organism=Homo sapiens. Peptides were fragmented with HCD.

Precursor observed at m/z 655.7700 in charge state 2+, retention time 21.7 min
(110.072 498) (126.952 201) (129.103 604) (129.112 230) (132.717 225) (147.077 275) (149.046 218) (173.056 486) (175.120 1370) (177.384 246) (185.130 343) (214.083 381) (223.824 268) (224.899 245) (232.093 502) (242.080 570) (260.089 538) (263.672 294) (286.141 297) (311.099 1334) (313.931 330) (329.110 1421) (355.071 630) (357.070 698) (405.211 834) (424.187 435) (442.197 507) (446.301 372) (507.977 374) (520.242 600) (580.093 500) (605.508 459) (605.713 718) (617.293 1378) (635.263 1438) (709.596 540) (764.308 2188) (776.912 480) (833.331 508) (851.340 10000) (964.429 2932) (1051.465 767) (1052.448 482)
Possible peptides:
  N(+0.98)GSSLSEDDTER (fairly high)
Molecular formula: C49H79N15O27 | Calculated mass: 1309.5270 Da | Protein match: PWWP domain-containing DNA repair factor 3A (PWWP3A, Q2TAK8)
Annotated peaks:
- y1, 175.120
- y3, 405.211
- y4, 520.242
- y5, 635.263
- y6, 764.308
- y7, 851.340
- y8, 964.429
- y9, 1051.465
- b2, 173.056
- b3, 260.089
- y7-H2O, 833.331
- b3-H2O, 242.080
- b4-H2O, 329.110
- b5-H2O, 442.197
- a3, 232.093
- imm. R, 129.112